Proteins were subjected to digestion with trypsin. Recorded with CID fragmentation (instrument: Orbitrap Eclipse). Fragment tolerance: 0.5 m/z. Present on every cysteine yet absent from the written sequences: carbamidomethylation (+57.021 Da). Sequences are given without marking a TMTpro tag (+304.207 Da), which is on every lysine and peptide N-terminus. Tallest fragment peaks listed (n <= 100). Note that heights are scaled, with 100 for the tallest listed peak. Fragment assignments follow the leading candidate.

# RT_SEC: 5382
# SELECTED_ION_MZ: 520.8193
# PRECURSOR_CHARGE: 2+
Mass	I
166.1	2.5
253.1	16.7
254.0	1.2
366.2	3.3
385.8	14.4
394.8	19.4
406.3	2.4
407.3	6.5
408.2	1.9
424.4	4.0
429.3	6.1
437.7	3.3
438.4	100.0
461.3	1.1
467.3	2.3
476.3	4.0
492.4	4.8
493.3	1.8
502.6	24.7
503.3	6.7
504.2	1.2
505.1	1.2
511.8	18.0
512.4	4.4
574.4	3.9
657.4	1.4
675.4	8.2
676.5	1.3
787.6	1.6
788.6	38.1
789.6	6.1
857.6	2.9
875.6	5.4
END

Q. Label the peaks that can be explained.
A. 166.1 (y1+), 253.1 (y2+), 366.2 (y3+), 467.3 (y4+), 511.8 (parent-H2O++), 574.4 (b3+), 675.4 (b4+), 676.5 (b4+ M+1), 788.6 (b5+), 789.6 (b5+ M+1), 857.6 (b6-H2O+), 875.6 (b6+)

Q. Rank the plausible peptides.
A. GVLTLSF
Posterior probability: 99%

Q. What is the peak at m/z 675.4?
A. That peak, m/z 675.4, is b4+: the first 4 residues (GVLT), charge 1+.

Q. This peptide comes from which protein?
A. Phosphopentomutase (PGM2, Q96G03), residues 301 to 307.